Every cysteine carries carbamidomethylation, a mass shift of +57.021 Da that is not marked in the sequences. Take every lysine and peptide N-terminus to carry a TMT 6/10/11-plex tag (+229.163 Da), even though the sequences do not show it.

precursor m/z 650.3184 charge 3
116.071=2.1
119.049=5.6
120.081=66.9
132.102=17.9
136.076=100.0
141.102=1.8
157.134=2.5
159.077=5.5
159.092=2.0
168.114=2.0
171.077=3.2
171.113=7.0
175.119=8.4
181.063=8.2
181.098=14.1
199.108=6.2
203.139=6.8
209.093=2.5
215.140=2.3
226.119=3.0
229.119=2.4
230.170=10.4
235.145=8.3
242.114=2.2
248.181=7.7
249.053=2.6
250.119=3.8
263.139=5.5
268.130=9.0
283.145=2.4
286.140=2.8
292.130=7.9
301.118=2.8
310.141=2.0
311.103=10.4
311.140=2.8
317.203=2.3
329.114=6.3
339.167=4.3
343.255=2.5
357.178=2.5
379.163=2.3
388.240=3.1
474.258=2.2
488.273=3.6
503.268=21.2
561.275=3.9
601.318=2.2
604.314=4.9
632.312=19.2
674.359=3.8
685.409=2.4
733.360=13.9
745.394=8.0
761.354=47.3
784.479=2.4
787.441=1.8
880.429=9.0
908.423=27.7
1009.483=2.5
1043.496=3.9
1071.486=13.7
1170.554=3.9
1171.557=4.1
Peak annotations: imm. Y (136.076), imm. F (120.081), b5 (761.354), b6 (908.423), b3 (503.268), b4 (632.312), y1 (132.102), int(PT-H2O) (181.098), a5 (733.360), b7 (1071.486), whole tag (230.170), a6 (880.429), int(PTS-H2O) (268.130), int(YV-CO) (235.145), int(YQ) (292.130), int(PT-CO) (171.113), y2 (203.139), int(PT) (199.108), int(YV) (263.139), int(SA) (159.077), a4 (604.314), b8 iso1 (1171.557), b8 (1170.554), a7 (1043.496), y5 (488.273), b2 (388.240), int(QP) (226.119), int(PTS) (286.140), int(FY) (311.140), int(PTSA) (357.178), int(FY-CO) (283.145), b1 (317.203)
Sequence: SADEEFYVYQPTSAL (99%)
PTMs: only the fixed ones
Calculated monoisotopic mass: 1947.9305 Da
Precursor mass error: +1.5 ppm
Backbone bonds with an ion: 11 of 14
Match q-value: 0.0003
Protein match: Beta-lactamase-like protein 2 homolog (CG12375, Q9VLS9)
Location: 278-292
Species: Drosophila melanogaster
Observed mass: 1947.933 Da

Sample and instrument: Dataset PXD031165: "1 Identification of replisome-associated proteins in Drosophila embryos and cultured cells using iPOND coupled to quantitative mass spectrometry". The sample originates from Drosophila melanogaster. Sample details: extract: iPOND streptavidin pull-down of EdU-labelled nascent chromatin; multiplexed conditions: EdU pulse and thymidine chase replicates. Cleaved with trypsin. Spectra were acquired by HCD fragmentation.